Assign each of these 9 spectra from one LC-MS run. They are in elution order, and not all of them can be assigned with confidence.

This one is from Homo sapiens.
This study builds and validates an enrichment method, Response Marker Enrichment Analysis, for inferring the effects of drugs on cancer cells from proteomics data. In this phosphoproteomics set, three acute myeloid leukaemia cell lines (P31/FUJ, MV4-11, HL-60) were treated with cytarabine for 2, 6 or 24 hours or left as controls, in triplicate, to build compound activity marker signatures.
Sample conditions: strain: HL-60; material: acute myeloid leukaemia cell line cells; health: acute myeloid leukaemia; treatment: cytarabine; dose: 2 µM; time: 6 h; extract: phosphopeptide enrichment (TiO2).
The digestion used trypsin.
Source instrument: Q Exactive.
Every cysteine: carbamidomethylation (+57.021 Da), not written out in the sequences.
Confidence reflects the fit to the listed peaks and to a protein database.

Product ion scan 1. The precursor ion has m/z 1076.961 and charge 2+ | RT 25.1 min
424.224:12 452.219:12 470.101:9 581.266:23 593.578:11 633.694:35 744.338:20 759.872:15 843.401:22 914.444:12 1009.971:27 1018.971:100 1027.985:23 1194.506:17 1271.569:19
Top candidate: SAVGHEYVAEVEKHSS(ph)QTD, 35%; or SAVGHEYVAEVEKHS(ph)SQTD, 35%; or SAVGHEYVAEVEKHSSQT(ph)D, 20%
Species: Homo sapiens
Precursor neutral mass: 2151.907 Da
Fragment ions (best match): 452.219: b5, 581.266: b6, 744.338: b7, 759.872: b14-H2O(2+), 843.401: b8, 914.444: b9, 1027.985: p-H3PO4(2+), 1271.569: b12

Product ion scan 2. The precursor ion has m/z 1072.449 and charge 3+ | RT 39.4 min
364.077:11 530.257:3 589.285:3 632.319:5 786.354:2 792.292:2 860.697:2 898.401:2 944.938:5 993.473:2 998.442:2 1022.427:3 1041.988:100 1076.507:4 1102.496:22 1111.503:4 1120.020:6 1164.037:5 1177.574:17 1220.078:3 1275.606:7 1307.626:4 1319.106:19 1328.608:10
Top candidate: CSDVSELSSS(ph)PPGPYHQEPYVCKPEER as its M+1 isotope, 85%
Formula: C133H201N36O51PS2
Theoretical neutral mass: 3213.3420 Da
Species: Homo sapiens
Precursor neutral mass: 3214.325 Da (M+1 peak)
Fragment ions: 530.257: y4, 589.285: y9(2+), 786.354: y12(2+), 944.938: y15(2+), 993.473: y16(2+), 1041.988: y17(2+), 1076.507: y18-H3PO4(2+), 1120.020: y19-H3PO4(2+), 1177.574: y9, 1220.078: y21-H3PO4(2+)

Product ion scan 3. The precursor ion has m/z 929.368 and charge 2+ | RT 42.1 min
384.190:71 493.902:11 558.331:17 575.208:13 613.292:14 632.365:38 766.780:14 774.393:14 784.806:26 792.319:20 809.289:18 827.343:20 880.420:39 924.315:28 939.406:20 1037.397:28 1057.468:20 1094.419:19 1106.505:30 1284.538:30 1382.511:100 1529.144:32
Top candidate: RSAS(ph)PDDDLGSSNWEAA, 70%; or RS(ph)ASPDDDLGSSNWEAA, 15%
Species: Homo sapiens
Precursor neutral mass: 1856.721 Da
Fragment ions (best match): 784.806: b14(2+), 809.289: b7, 924.315: b8, 1037.397: b9, 1094.419: b10, 1284.538: b13-H3PO4

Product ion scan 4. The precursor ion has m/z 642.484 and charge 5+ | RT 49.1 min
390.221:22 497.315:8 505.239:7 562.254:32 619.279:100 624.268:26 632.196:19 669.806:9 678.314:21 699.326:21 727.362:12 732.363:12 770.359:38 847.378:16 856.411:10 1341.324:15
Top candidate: LQAALDDEEAGGRPAMEPGN(deam)GS(ph)LDLGGDSAGR as its M+1 isotope, 90%
Formula: C126H204N39O55PS
Theoretical neutral mass: 3206.3823 Da
Species: Homo sapiens
Precursor neutral mass: 3207.384 Da (M+1 peak)
Fragment ions: 497.315: b5, 505.239: y5, 562.254: y6, 619.279: y7, 678.314: y15-H3PO4(2+), 727.362: b7, 732.363: y8, 847.378: y9, 856.411: b8

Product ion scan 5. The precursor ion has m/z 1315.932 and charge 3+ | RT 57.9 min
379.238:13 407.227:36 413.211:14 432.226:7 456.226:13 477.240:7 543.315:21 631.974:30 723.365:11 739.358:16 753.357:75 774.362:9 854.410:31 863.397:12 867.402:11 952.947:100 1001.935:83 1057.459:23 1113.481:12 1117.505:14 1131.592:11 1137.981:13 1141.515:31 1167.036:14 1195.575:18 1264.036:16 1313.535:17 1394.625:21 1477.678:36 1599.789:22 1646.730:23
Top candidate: QVPVMQGTGMQGASIQGGSQPGGFS(ph)PGQNQVTPQDHEK as its M+1 isotope, 90%
Formula: C161H255N50O60PS2
Theoretical neutral mass: 3943.7619 Da
Species: Homo sapiens
Precursor neutral mass: 3944.774 Da (M+1 peak)
Fragment ions: 407.227: b4-NH3, 413.211: y3, 456.226: internal PVMQ, 477.240: y8(2+), 739.358: y13(2+), 753.357: y6, 854.410: y7, 952.947: y18-H3PO4(2+), 1001.935: y18(2+), 1057.459: y19-NH3(2+), 1117.505: y22-H3PO4(2+), 1137.981: y21(2+), 1195.575: y10, 1394.625: y27(2+), 1477.678: y13, 1646.730: y33-H3PO4(2+)

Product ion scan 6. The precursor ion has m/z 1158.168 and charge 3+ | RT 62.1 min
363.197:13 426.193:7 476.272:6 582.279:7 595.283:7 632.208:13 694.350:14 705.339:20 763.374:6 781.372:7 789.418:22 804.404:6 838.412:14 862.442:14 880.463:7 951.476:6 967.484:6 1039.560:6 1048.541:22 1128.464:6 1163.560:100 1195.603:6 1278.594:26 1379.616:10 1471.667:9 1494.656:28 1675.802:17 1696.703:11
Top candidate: SVVGHDVSVSVET(ph)QGDDWDTDPDFVNDISEK as its M+1 isotope, 75%; or SVVGHDVSVS(ph)VETQGDDWDTDPDFVNDISEK as its M+1 isotope, 10%
Species: Homo sapiens
Precursor neutral mass: 3471.482 Da (M+1 peak)
Fragment ions (best match): 476.272: y4, 582.279: y10(2+), 595.283: b6, 694.350: b7, 705.339: y6, 763.374: b8-H2O, 781.372: b8, 804.404: y7, 862.442: b9-H2O, 880.463: b9, 951.476: y8, 967.484: b10, 1048.541: b11-H2O, 1163.560: y10, 1195.603: b12, 1278.594: y11, 1379.616: y12, 1494.656: y13

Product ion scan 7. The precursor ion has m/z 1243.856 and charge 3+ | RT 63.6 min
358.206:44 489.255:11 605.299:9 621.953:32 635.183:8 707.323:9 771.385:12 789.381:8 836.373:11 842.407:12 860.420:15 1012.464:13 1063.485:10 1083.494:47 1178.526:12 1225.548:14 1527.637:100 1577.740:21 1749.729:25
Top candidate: ALHGEATNSMASDNQPEGMIS(ph)ESLDNLESMMPNK as its M+1 isotope, 50%; or ALHGEATNSMASDNQPEGMISES(ph)LDNLESMMPNK as its M+1 isotope, 35%
Species: Homo sapiens
Precursor neutral mass: 3728.546 Da (M+1 peak)
Fragment ions (best match): 358.206: y3, 489.255: y4, 707.323: y6, 836.373: y7, 1012.464: b10, 1063.485: y9, 1083.494: b11, 1178.526: y10, 1527.637: b15

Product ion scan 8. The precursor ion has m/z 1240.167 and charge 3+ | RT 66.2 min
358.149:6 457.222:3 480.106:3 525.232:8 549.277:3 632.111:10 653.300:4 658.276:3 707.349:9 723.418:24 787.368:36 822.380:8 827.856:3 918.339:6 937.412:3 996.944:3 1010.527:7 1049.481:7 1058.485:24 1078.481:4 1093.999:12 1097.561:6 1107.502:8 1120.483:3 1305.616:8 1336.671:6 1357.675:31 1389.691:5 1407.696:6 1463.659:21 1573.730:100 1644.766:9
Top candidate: QGS(ph)GSS(ph)QPMEVQEGYGFGSGDDPYSSAEPHVSGVK as its M+1 isotope, 20%; or QGS(ph)GS(ph)SQPMEVQEGYGFGSGDDPYSSAEPHVSGVK as its M+1 isotope, 20%; or QGSGS(ph)S(ph)QPMEVQEGYGFGSGDDPYSSAEPHVSGVK as its M+1 isotope, 15%
Precursor neutral mass: 3717.479 Da (M+1 peak)
Fragment ions (best match): 480.106: b5-NH3, 549.277: y11(2+), 723.418: y7, 996.944: y20(2+), 1010.527: y10, 1078.481: y21(2+), 1097.561: y11, 1357.675: y13, 1463.659: y28(2+), 1644.766: y16

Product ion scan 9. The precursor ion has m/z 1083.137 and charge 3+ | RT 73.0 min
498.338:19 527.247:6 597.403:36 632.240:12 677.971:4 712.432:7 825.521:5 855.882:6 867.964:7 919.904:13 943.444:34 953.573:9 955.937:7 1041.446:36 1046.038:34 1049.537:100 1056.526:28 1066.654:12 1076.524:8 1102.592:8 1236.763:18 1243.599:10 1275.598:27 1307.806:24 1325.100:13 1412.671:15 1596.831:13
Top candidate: VS(ph)SSS(ph)ELDLPS(ph)GDHCEAGLLQLDVPLLR, 10%; or VSSS(ph)S(ph)ELDLPS(ph)GDHCEAGLLQLDVPLLR, 10%; or VSS(ph)SS(ph)ELDLPS(ph)GDHCEAGLLQLDVPLLR, 10%; or VS(ph)S(ph)SSELDLPS(ph)GDHCEAGLLQLDVPLLR, 10%
Precursor neutral mass: 3246.389 Da
Fragment ions (best match): 498.338: y4, 597.403: y5, 712.432: y6, 825.521: y7, 953.573: y8, 1066.654: y9, 1076.524: y19-H2O(2+), 1236.763: y11, 1307.806: y12